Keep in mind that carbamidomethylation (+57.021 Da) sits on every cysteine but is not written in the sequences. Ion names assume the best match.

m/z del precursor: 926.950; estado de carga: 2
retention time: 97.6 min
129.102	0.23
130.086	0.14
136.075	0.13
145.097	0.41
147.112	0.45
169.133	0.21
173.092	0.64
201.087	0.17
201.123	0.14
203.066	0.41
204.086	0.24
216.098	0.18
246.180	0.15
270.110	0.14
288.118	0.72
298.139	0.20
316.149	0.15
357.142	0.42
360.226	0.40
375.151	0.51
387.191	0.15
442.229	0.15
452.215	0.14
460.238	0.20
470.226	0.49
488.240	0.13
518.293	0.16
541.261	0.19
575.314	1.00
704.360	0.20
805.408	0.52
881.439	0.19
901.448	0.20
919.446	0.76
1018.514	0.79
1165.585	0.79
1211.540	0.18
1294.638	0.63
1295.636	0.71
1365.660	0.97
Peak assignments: 575.31 y6+ | 1365.66 y13+ | 1165.59 y11+ | 1018.51 y10+ | 919.45 y9+ | 288.12 b3+ | 1295.64 y12+ 13C | 173.09 b2+ | 1294.64 y12+ | 805.41 y8+ | 375.15 b4+ | 470.23 b5-H2O+ | 147.11 y1+ | 357.14 b4-H2O+ | 145.10 a2+ | 203.07 int. DS | 360.23 y3+ | 129.10 y1-H2O+ | 460.24 a5+ | 704.36 y7+ | 298.14 int. DSL-H2O | 541.26 b6-H2O+ | 216.10 int. NT | 201.09 int. AE | 518.29 y5+ | 316.15 int. DSL | 246.18 y2+ | 270.11 b3-H2O+ | 130.09 y1-NH3+ | 201.12 int. SL | 488.24 b5+
Candidate peptides:
1. TADSLAEFVNTEGGTNVK [99%]
Elemental formula: C78H125N21O31
Calculated mass: 1851.8850 Da
Share of listed intensity explained: 89%
Cleavages seen: 15 of 17
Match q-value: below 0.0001
Residues whose order the peaks leave open: T1-A2, G14-T15

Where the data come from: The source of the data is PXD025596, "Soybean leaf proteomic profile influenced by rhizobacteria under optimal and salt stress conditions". The sample is from Glycine max. Experimental condition: material: leaf; setting: growth chamber, vermiculite; time: 28 days after planting. Protease: trypsin. The peptides were measured on Q Exactive HF.